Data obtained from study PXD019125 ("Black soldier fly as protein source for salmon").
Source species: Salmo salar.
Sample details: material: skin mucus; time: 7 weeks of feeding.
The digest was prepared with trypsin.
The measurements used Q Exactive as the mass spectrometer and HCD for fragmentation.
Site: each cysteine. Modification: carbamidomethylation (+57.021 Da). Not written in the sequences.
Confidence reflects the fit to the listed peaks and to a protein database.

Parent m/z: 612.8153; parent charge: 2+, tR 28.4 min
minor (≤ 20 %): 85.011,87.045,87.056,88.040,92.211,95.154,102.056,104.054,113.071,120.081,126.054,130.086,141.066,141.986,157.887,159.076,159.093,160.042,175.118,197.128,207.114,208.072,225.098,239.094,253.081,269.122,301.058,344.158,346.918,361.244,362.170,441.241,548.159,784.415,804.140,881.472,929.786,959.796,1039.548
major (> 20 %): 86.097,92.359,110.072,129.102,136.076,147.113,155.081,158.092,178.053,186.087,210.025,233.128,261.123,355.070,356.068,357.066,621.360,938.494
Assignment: NATGPYPYTLK - secure
PTMs: none
Precursor mass error: -2.1 ppm
Intensity explained: 61%
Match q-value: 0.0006
Precursor neutral mass: 1223.616 Da
Peak assignments:
ion	m/z
a2	158.092
y5	621.360
y1-H2O	129.102
immonium L/I	86.097
b2	186.087
immonium Y	136.076
internal-PY-CO	233.128
internal-PY	261.123
y8	938.494
y1	147.113
internal-GP	155.081
internal-TG-H2O	141.066
a1	87.056
internal-PYT	362.170
y7	881.472
y1-NH3	130.086
y3	361.244
y9	1039.548
y6	784.415
b4	344.158
b3-H2O	269.122
y7²⁺	441.241
internal-TG	159.076